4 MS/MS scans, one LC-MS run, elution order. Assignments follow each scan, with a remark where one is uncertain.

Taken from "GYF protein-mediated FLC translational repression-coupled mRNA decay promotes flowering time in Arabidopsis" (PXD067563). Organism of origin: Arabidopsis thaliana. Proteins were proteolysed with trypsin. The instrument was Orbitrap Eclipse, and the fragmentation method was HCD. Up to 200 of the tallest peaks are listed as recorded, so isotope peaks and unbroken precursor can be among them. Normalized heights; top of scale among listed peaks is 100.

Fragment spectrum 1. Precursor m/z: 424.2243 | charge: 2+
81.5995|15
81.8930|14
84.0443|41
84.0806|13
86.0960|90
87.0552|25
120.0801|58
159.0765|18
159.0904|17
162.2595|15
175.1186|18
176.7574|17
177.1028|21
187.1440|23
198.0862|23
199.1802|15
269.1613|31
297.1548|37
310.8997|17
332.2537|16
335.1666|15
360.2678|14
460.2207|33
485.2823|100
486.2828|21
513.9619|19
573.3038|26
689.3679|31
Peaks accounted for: none made
Interpretation: not identified

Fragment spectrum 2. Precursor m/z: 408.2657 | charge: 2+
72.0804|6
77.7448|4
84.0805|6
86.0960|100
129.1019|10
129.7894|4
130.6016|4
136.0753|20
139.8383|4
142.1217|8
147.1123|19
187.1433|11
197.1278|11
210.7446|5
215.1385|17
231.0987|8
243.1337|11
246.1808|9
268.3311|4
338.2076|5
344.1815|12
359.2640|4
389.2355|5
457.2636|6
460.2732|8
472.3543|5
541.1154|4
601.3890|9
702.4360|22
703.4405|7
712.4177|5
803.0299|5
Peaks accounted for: 72.0804 imm. V, 84.0805 imm. K-17, 86.0960 imm. L/I, 129.1019 y1-18, 147.1123 y1, 215.1385 a2, 231.0987 int. ET, 243.1337 b2, 246.1808 y2, 344.1815 b3, 359.2640 y3, 457.2636 b4, 702.4360 y6, 703.4405 y6 13C
Interpretation: LETLIVK
Confidence in the match: about even
Competing matches: IEITLVK (less likely)

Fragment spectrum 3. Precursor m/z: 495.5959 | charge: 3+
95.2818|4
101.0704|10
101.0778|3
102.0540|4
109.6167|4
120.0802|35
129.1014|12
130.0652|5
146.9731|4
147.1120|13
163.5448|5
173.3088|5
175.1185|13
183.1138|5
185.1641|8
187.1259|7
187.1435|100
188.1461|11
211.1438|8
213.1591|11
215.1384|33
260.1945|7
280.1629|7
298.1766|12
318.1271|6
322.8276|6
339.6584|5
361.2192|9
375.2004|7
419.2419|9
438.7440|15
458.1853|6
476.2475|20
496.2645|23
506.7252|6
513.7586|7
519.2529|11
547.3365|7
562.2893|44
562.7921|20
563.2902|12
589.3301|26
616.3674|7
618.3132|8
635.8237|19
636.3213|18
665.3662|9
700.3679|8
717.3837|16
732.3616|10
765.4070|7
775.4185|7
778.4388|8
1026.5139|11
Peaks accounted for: none made
Interpretation: none found

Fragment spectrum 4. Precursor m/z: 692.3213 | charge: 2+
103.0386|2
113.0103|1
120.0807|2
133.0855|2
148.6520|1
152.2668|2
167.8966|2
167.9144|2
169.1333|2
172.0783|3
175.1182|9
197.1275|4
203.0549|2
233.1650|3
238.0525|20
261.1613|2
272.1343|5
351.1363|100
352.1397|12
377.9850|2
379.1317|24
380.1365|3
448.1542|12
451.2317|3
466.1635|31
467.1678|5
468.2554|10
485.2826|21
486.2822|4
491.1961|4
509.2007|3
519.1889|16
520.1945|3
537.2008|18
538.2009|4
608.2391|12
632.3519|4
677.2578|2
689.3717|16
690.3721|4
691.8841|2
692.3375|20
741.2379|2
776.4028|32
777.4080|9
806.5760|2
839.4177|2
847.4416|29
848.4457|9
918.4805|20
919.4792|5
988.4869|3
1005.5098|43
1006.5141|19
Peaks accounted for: none made
Interpretation: no confident match